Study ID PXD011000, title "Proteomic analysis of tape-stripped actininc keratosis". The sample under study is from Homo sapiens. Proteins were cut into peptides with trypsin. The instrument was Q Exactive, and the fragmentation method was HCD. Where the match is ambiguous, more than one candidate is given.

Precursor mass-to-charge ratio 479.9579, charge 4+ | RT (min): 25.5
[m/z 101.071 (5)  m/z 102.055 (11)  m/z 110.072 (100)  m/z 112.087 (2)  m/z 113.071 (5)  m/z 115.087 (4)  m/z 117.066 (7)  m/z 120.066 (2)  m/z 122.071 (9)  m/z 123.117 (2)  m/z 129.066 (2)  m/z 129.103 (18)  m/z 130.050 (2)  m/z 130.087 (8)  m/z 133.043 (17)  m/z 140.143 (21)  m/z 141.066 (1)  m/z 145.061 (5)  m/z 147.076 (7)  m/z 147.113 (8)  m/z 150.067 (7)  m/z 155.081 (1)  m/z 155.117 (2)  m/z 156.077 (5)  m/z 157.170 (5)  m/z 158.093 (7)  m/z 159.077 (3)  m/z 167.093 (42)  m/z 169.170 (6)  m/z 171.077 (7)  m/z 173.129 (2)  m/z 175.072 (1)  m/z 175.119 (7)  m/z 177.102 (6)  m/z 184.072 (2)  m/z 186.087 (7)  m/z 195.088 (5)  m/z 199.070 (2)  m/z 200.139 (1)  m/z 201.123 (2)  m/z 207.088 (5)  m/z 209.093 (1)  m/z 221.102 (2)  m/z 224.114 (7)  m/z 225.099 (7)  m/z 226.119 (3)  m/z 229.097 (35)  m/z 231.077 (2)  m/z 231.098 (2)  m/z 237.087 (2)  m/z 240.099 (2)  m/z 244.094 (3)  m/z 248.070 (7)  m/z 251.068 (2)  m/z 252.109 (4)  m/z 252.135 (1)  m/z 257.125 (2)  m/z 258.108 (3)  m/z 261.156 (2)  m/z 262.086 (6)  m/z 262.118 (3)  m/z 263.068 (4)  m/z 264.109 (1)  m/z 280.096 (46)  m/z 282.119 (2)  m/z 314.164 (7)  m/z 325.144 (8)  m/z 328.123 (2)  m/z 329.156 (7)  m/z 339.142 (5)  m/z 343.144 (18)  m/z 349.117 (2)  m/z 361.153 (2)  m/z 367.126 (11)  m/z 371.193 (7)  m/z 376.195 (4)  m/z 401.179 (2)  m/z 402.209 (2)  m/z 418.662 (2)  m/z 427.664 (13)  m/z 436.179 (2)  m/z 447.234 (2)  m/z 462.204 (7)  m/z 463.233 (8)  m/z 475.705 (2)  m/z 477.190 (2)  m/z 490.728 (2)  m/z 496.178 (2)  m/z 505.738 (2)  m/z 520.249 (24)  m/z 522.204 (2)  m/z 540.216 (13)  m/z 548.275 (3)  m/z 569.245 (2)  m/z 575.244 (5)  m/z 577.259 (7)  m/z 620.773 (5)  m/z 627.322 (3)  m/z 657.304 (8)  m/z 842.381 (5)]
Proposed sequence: [Carbamidomethyl]-HGSGSGHSSSHGQHGSGSGR (toss-up, 40%) / H[Carbamidomethyl]GSGSGHSSSHGQHGSGSGR (long shot, 10%)
The doubt is over which residue is modified.
Marked peaks for the leading candidate: 101.071 imm Q; 110.072 imm H; 112.087 imm R-17; 158.093 y1-17; 167.093 a1; 175.119 y1; 195.088 b1; 224.114 a2; 252.109 b2; 264.109 SGH-18 internal; 282.119 SGH internal; 329.156 y7^2; 339.142 b3; 376.195 y4; 463.233 y5; 475.705 p-17^4; 520.249 y6; 522.204 b6-18; 540.216 b6; 577.259 y12^2; 620.773 y13^2; 657.304 y7; 842.381 y9